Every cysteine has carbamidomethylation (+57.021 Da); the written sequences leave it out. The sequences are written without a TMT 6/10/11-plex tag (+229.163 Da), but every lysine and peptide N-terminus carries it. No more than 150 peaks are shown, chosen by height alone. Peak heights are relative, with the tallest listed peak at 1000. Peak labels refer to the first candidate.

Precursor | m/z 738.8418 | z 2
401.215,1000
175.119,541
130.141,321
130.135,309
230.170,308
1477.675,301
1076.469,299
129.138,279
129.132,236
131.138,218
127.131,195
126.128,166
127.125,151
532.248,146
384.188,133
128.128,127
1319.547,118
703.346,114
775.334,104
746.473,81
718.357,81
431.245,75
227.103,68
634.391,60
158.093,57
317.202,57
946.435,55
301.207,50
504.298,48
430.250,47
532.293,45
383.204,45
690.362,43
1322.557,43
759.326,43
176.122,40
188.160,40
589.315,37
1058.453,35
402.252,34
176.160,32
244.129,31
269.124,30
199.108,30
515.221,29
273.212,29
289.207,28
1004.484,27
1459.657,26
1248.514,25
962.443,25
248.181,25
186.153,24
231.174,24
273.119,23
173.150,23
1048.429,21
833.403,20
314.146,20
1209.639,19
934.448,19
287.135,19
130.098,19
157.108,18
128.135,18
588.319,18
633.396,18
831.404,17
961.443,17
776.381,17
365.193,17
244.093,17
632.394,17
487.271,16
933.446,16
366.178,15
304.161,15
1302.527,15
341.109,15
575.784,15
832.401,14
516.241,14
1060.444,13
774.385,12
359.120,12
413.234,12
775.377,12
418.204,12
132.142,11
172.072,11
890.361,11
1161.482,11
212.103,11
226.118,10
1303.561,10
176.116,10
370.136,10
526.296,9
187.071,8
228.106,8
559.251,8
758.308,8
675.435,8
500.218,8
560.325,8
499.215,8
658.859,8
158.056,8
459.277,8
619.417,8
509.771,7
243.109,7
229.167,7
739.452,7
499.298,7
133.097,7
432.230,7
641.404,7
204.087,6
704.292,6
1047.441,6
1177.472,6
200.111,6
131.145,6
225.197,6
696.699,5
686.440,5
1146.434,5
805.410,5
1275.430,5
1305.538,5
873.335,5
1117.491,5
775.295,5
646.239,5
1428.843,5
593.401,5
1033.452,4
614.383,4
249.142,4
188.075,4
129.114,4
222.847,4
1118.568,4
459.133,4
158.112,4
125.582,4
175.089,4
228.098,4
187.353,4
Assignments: {"175.119": "y1", "304.161": "y2", "401.215": "y3", "516.241": "y4", "759.326": "y7", "317.202": "b1", "431.245": "b2", "532.293": "b3", "589.315": "b4", "718.357": "b5", "775.377": "b6", "961.443": "b8", "1076.469": "b9", "157.108": "y1-H2O", "158.093": "y1-NH3", "287.135": "y2-NH3", "383.204": "y3-H2O", "384.188": "y3-NH3", "499.215": "y4-NH3", "413.234": "b2-H2O", "1058.453": "b9-H2O", "289.207": "a1", "504.298": "a3", "690.362": "a5", "933.446": "a8", "187.071": "internal-GE", "199.108": "internal-PE-CO", "227.103": "internal-PE", "244.093": "internal-GEG", "273.119": "internal-NTG", "359.120": "internal-GGED", "129.114": "immonium R", "230.170": "tag ion", "126.128": "tag reporter", "127.125": "tag reporter", "127.131": "tag reporter", "128.128": "tag reporter", "128.135": "tag reporter", "129.132": "tag reporter", "129.138": "tag reporter", "130.135": "tag reporter", "130.141": "tag reporter", "131.138": "tag reporter", "131.145": "tag reporter", "132.142": "tag reporter isotope", "158.112": "y1-H2O isotope", "176.122": "y1 isotope", "200.111": "internal-PE-CO isotope", "228.106": "internal-PE isotope", "231.174": "tag ion isotope"}
Possible peptides:
1) SNTGEGGEDPER: firm
Modifications: only the fixed ones | Chemical formula: C55[13C]4H94N17[15N]O26 | Monoisotopic mass: 1475.6691 Da | Mass error: -0.0 ppm | Bond coverage: 10 of 11 | Observed mass: 1475.669 Da | Residues whose order the peaks leave open: G7-E8

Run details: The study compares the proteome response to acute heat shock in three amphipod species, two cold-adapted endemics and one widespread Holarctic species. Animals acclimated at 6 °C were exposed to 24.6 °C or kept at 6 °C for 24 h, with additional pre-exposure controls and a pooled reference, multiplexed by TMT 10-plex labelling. Sample details: organism: Eulimnogammarus cyaneus; material: whole body; mixed conditions: heat shock (24.6 °C, 24 h), control 6 °C before and after exposition, pooled reference. Digestion protease: trypsin. The measurements were made on Q Exactive. Charge deconvolution was applied to those fragments whose charge was readable.